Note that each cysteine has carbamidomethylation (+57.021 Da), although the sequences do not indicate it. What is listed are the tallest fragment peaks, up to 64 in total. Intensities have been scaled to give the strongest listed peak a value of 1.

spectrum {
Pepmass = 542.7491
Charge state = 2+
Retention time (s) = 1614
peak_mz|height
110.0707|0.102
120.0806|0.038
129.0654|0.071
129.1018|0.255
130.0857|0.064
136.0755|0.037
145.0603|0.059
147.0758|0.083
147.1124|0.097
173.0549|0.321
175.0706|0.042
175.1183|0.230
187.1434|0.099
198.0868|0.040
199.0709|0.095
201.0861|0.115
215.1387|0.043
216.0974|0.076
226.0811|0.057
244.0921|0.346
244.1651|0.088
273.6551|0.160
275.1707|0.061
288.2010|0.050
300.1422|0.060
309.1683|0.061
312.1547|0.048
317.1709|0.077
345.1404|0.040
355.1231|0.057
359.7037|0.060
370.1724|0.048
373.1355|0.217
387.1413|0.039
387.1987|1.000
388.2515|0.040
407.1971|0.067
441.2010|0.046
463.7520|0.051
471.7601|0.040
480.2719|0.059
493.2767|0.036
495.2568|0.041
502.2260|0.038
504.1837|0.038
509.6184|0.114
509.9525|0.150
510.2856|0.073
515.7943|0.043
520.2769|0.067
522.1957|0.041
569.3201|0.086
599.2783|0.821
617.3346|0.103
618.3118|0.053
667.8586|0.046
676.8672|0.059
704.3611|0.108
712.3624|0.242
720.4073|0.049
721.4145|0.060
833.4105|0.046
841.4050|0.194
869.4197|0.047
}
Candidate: DGAELPDPDR, probability 99%
Modifications: none | Chemical formula: C44H69N13O19 | Precursor mass error: +0.4 ppm | Bonds covered: 7 of 9 | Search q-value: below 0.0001 | From protein: Cell adhesion molecule 2 (Cadm2, Q8BLQ9) | Taxon: Mus musculus | Observed mass: 1083.484 Da
Peak assignments:
y1	175.1183
y3	387.1987
y4	502.2260
y5	599.2783
y5++	300.1422
y6	712.3624
y7	841.4050
b2	173.0549
b3	244.0921
b4	373.1355
y3-NH3	370.1724
b3-H2O	226.0811
b4-H2O	355.1231
a2	145.0603
a3	216.0974
a4	345.1404
int. GA	129.0654
int. AE	201.0861

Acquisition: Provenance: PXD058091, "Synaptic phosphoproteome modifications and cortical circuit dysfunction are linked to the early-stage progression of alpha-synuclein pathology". Taxonomy: Mus musculus. Sample details: strain: C57; material: sensorimotor cortex homogenate; treatment: alpha-synuclein preformed fibrils; time: 3 months post-injection; extract: phosphopeptide enrichment (PolyMAC). Enzyme used for proteolysis: trypsin. Fragmentation was carried out by HCD, with Orbitrap Fusion Lumos as the instrument.